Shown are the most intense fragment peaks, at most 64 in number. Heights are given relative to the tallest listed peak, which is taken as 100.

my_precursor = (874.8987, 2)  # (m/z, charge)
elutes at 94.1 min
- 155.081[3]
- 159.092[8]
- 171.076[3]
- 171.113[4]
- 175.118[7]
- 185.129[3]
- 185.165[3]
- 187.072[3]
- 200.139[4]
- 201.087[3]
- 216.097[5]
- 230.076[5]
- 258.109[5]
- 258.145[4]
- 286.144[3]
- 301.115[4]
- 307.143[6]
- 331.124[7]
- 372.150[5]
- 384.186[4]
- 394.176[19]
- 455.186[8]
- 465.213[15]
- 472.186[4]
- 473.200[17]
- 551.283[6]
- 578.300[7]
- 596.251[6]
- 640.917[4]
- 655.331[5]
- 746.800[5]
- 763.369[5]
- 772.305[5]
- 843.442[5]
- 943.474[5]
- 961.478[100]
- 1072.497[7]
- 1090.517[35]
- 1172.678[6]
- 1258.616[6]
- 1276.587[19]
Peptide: AADNTWEPTANLASC(+57.02)K
Match probability: 99%
Elemental formula: C73H113N21O27S
Precursor error: -0.4 ppm
Matched intensity: 77%
Neutral mass: 1747.783 Da
Fragment ions: 307.143 (y2); 394.176 (y3); 465.213 (y4); 578.300 (y5); 763.369 (y7); 961.478 (y9); 1090.517 (y10); 1276.587 (y11); 258.109 (b3); 372.150 (b4); 473.200 (b5); 943.474 (y9-18); 1072.497 (y10-18); 455.186 (b5-18); 185.129 (int. LA); 187.072 (int. AD); 216.097 (int. NT); 230.076 (int. DN); 301.115 (int. ADN); 331.124 (int. DNT); 384.186 (int. PTAN); 159.092 (imm(W))

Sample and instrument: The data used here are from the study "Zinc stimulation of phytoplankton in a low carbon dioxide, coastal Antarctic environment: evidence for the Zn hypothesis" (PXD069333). The protein sample was treated with trypsin for digestion. Which instrument? Orbitrap Fusion.